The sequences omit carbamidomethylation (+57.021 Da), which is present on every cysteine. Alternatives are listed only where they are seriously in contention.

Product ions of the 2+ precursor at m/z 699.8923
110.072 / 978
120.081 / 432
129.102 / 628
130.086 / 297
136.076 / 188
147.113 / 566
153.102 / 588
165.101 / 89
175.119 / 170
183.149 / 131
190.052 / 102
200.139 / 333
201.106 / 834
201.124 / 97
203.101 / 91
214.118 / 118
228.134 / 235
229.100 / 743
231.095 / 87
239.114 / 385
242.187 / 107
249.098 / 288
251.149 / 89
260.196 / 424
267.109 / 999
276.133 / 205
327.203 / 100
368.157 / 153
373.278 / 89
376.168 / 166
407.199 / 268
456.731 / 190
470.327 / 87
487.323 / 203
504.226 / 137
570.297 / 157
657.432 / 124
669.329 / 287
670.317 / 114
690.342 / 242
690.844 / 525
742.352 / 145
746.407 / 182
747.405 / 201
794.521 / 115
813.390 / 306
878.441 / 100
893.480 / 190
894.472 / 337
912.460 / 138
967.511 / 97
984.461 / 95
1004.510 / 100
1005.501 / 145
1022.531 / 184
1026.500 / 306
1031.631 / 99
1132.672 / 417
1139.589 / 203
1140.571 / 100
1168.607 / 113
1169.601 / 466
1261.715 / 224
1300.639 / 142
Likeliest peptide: HETFNLAVNLIK [0.99]
Backbone bonds with an ion: 9 of 11 | From protein: Obscurin (PSYICH_LOCUS8494, A0A9P0GFX6) | Stretches of unproven order: F4-L6
Fragment assignments:
110.07  imm(H)
120.08  imm(F)
129.10  y1-H2O
130.09  y1-NH3
147.11  y1
200.14  internal NL-CO
203.10  internal ET-CO
214.12  internal VN
228.13  internal NL
231.10  internal ET
239.11  a2
242.19  y2-H2O
249.10  b2-H2O
260.20  y2
267.11  b2
327.20  internal VNL
368.16  b3
373.28  y3
407.20  b7 2+
456.73  b8 2+
487.32  y4
570.30  b10 2+
657.43  y6
742.35  b6
813.39  b7
912.46  b8
1026.50  b9
1031.63  y9
1132.67  y10
1139.59  b10
1261.72  y11

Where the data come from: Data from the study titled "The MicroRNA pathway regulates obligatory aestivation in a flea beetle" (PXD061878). Derived from Psylliodes chrysocephalus. Sample conditions: material: whole body, adult females (pool of 4). The digestion used trypsin. These are HCD spectra acquired on Q Exactive.